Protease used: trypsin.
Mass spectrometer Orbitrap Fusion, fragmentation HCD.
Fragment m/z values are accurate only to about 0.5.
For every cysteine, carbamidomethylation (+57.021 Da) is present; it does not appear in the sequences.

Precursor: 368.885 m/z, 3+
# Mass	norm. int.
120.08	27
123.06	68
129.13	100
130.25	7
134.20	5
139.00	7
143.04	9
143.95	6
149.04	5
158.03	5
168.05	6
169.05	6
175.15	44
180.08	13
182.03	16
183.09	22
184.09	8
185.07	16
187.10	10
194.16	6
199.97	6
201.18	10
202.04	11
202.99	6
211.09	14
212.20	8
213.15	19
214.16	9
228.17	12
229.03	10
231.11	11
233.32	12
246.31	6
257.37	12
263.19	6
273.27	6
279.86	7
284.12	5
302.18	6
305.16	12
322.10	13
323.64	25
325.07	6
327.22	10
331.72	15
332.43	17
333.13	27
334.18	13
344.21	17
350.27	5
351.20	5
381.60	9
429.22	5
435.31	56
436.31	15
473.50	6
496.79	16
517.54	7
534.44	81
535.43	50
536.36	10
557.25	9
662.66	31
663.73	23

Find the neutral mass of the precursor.
1103.633 Da; that is (m/z − 1.00728) times 3.

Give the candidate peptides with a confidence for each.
{"LDDVKVIFR": 0.99}

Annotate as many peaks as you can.
y1 = 175.15 | y2 = 322.10 | y3 = 435.31 | y4 = 534.44 | y5 = 662.66 | y5^2 = 331.72 | y6^2 = 381.60 | b3 = 344.21 | y2-NH3 = 305.16 | b4-H2O^2 = 213.15 | a2 = 201.18 | immonium F = 120.08 | y3 iso1 = 436.31

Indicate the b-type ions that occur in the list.
b3.

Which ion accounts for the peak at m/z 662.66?
The peak at m/z 662.66 is the ion y5, which here means the last 5 residues (KVIFR), charge 1+.